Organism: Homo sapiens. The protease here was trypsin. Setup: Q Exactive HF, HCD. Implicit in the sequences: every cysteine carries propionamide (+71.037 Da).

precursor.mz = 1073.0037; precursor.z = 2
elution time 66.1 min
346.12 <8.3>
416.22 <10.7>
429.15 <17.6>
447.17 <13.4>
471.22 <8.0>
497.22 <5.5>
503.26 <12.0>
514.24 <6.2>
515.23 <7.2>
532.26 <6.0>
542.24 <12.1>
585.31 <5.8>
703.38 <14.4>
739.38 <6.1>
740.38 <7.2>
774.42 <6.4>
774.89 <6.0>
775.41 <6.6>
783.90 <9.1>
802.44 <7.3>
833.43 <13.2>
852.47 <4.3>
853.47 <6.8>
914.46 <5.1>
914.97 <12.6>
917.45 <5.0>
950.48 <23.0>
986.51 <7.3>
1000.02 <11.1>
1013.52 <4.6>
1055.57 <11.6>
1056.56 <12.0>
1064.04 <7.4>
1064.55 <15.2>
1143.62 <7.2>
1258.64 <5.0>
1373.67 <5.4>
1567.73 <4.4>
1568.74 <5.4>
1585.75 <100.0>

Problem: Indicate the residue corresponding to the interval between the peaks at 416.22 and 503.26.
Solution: For a gap of 87.04, the match is serine (S), with residue mass 87.03.

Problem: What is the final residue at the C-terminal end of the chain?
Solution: R (arginine).

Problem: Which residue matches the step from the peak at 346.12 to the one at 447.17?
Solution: Observed 101.05, residue mass 101.05, matched to threonine (T).

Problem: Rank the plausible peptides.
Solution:
1. CGNTIPDDDNQVVSLSPGSR: 99%

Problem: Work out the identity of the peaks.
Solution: y4+ 416.22; y5+ 503.26; y7+ 703.38; y8+ 802.44; y11+ 1143.62; y12+ 1258.64; y13+ 1373.67; y15+ 1585.75; b3+ 346.12; b4+ 447.17; y15-H2O+ 1567.73; b4-H2O+ 429.15; b5-H2O+ 542.24; y15-H2O+ iso1 1568.74